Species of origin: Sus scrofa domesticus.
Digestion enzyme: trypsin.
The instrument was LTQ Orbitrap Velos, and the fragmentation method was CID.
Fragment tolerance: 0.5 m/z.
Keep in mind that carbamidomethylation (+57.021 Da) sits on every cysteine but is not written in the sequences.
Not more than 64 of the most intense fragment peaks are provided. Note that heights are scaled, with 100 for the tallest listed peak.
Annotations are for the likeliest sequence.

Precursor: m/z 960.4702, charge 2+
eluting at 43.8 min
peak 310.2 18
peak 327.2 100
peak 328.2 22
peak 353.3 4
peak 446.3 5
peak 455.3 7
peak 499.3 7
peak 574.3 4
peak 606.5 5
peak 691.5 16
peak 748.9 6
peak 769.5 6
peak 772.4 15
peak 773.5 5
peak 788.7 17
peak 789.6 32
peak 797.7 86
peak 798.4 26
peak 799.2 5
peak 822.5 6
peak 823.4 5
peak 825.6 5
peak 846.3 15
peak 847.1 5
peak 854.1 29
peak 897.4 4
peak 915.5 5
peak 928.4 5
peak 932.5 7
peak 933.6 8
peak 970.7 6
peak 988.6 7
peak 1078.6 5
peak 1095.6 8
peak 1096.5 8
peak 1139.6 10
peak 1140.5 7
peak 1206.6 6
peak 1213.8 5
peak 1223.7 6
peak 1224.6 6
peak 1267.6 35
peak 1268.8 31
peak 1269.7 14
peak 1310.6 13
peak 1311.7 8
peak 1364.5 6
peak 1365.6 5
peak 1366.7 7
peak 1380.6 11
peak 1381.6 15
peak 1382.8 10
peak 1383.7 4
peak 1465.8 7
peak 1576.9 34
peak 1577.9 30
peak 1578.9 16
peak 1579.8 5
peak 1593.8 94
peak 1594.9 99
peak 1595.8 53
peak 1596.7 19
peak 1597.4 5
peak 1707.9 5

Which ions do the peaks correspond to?
  455.3 y4
  772.4 y7
  932.5 y8
  1095.6 y9
  1223.7 y10
  1310.6 y11
  1381.6 y12
  691.5 y12^2
  748.9 y13^2
  854.1 y15^2
  825.6 b8
  988.6 b9
  1465.8 b13
  915.5 y8-17
  1078.6 y9-17
  1206.6 y10-17
  970.7 b9-18
  310.2 b3-17 or y3-17
  327.2 y3 or b3
  797.7 y14^2 or b14^2
  1593.8 y14 or b14
  773.5 y7 M+1
  1311.7 y11 M+1
  1382.8 y12 M+1

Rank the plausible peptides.
NVIPDASKYCGPYKPPN (very strong, 99%)

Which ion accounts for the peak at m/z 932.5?
The peak at m/z 932.5 comes from y8, that is, the last 8 residues (CGPYKPPN), charge 1+.